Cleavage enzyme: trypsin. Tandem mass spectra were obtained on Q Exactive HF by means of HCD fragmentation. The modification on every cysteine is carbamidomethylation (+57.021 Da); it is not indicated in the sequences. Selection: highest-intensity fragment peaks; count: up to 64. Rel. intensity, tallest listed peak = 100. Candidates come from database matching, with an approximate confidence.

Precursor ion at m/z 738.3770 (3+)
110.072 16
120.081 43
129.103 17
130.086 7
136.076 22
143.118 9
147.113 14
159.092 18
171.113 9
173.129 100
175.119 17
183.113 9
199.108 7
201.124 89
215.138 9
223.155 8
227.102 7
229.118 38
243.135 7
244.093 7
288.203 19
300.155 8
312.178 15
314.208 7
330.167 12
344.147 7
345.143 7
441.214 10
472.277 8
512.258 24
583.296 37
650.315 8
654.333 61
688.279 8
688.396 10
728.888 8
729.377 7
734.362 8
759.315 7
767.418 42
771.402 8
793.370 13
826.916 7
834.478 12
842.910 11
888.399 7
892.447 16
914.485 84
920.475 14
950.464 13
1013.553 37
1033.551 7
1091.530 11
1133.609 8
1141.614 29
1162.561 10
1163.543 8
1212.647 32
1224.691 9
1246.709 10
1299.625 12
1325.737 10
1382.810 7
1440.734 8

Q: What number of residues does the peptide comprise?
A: 20 residues long.

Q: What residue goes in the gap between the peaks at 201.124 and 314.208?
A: The match is leucine or isoleucine (L/I): gap 113.084, residue mass 113.084.

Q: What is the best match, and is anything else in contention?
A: SLLDDQTDLAQVFLAAAEHR - 99%

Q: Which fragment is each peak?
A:
  175.119 y1
  312.178 y2
  512.258 y4
  583.296 y5
  654.333 y6
  767.418 y7
  914.485 y8
  1013.553 y9
  1141.614 y10
  1212.647 y11
  1325.737 y12
  771.402 y14(2+)
  950.464 y17(2+)
  201.124 b2
  314.208 b3
  888.399 b8
  826.916 y15-NH3(2+)
  183.113 b2-H2O
  173.129 a2
  229.118 int. LD
  244.093 int. DQ
  300.155 int. DLA
  330.167 int. TDL
  344.147 int. LDD
  345.143 int. DQT
  110.072 imm H
  120.081 imm F

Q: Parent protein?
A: Bifunctional purine biosynthetic protein ADE5,7 (ADE57, P07244), residues 313 to 332.

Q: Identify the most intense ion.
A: Assignment for m/z 173.129: a2, i.e. the first 2 residues (SL), charge 1+, minus CO.